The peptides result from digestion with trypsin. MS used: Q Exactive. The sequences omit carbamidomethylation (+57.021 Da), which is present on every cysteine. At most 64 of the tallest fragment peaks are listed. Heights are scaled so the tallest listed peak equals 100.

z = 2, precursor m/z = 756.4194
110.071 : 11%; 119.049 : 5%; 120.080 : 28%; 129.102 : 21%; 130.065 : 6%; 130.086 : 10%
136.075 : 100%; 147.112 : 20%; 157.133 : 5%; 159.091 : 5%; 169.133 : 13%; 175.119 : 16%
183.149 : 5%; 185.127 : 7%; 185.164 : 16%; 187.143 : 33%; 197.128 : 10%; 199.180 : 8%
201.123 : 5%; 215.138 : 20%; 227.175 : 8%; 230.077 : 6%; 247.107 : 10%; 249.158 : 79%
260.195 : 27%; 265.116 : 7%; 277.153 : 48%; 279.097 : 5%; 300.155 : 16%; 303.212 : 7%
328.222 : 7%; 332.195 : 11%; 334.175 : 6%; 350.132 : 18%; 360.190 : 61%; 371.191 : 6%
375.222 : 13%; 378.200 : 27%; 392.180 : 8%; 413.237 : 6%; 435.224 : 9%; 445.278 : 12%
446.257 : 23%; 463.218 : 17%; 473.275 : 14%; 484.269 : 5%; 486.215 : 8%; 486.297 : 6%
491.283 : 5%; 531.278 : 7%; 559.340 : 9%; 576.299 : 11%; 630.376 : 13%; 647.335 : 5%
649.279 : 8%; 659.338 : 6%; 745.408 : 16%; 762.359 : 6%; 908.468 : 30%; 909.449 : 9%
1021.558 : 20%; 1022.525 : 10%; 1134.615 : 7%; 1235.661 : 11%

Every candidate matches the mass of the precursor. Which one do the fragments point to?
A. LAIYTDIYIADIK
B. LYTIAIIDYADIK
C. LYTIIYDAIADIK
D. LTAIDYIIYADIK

LYTIIYDAIADIK, listed as C.

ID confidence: 99%
Marked peaks: 136.075 immonium Y, 249.158 a2, 360.190 b3-H2O, 277.153 b2, 187.143 int. TI-CO, 908.468 y8, 260.195 y2, 378.200 b3, 446.257 y4, 129.102 y1-H2O, 1021.558 y9, 215.138 int. TI, 147.112 y1, 350.132 int. YDA, 463.218 int. IYDA, 300.155 int. DAI, 745.408 y7, 473.275 b4-H2O, 375.222 y3, 630.376 y6, 197.128 int. TI-H2O, 247.107 int. YT-H2O, 130.086 y1-NH3, 559.340 y5, 392.180 int. IYD, 199.180 int. II-CO, 227.175 int. II, 328.222 int. TII, 185.127 int. AI, 265.116 int. YT, 413.237 int. IADI, 371.191 int. DAIA, 279.097 int. YD, 491.283 b4, 157.133 int. AI-CO